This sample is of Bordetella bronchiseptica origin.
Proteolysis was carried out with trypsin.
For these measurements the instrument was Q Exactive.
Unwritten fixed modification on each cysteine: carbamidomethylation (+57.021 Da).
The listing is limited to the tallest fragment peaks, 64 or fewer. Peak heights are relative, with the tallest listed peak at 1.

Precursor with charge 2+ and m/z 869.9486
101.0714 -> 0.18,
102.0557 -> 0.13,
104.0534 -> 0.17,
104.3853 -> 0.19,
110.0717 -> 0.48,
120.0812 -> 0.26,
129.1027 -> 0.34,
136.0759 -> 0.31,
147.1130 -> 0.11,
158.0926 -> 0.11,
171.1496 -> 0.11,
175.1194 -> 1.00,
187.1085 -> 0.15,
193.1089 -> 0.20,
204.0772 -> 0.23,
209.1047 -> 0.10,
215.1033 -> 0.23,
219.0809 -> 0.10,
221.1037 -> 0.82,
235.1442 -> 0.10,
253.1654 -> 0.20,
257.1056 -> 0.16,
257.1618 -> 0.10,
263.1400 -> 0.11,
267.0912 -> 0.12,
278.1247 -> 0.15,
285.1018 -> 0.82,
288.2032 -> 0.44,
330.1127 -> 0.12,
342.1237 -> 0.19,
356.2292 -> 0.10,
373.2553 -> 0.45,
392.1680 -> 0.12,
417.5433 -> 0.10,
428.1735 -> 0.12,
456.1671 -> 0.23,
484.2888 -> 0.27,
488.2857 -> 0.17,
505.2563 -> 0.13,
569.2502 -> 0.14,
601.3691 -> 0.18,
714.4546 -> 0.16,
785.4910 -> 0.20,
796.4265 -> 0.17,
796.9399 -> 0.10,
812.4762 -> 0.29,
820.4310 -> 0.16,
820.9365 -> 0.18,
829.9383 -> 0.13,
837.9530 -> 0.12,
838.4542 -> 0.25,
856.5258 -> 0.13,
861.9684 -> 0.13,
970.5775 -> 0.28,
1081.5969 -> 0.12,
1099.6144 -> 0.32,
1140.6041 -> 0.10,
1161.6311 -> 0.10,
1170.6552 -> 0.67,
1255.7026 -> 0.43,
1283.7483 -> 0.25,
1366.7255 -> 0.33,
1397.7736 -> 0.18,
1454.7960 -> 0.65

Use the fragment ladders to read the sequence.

Precursor m/z 869.9486, charge 2+, neutral mass 1737.883 Da.

y series, C-terminal end first, starting from the mass of water plus a proton (19.018):
y1 175.1194: +156.1016 = R
y2 288.2032: +113.0838 = L/I
y4 488.2857: +200.0825 = a gap consistent with A + E
y5 601.3691: +113.0834 = L/I
y6 714.4546: +113.0855 = L/I
y7 785.4910: +71.0364 = A
y8 856.5258: +71.0348 = A
y9 970.5775: +114.0517 = N
y10 1099.6144: +129.0369 = E
y11 1170.6552: +71.0408 = A
y12 1283.7483: +113.0931 = L/I
y13 1397.7736: +114.0253 = N
y14 1454.7960: +57.0224 = G
Gap between the last y ion and the whole peptide (MH+): 284.09 = a gap consistent with H + M(+15.99)

b ions, from the N-terminus, starting at a proton (1.007):
b2 285.1018: +284.0945 = a gap consistent with H + M(+15.99)
b3 342.1237: +57.0219 = G
b4 456.1671: +114.0434 = N
b5 569.2502: +113.0831 = L/I

Partial sequence: <284.0945>GNLAENAALL<200.0825>LR. L = Leu or Ile.

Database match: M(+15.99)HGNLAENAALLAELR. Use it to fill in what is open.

284.0945: M(+15.99)H, 284.094 by calculation
200.0825: AE, 200.080 by calculation
Peptide mass: 1737.883 Da (calculated).

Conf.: 99%
Explained peaks: 102.0557 -> E immonium | 104.0534 -> M immonium | 110.0717 -> H immonium | 158.0926 -> y1-NH3 | 175.1194 -> y1 | 221.1037 -> b2-CH4SO | 257.1056 -> a2 | 267.0912 -> b2-H2O | 278.1247 -> b3-CH4SO | 285.1018 -> b2 | 288.2032 -> y2 | 342.1237 -> b3 | 392.1680 -> b4-CH4SO | 428.1735 -> a4 | 456.1671 -> b4 | 488.2857 -> y4 | 505.2563 -> b5-CH4SO | 569.2502 -> b5 | 601.3691 -> y5 | 714.4546 -> y6 | 785.4910 -> y7 | 796.4265 -> y15(2+) | 837.9530 -> p-CH4SO(2+) | 856.5258 -> y8 | 970.5775 -> y9 | 1081.5969 -> y10-H2O | 1099.6144 -> y10 | 1170.6552 -> y11 | 1283.7483 -> y12 | 1397.7736 -> y13 | 1454.7960 -> y14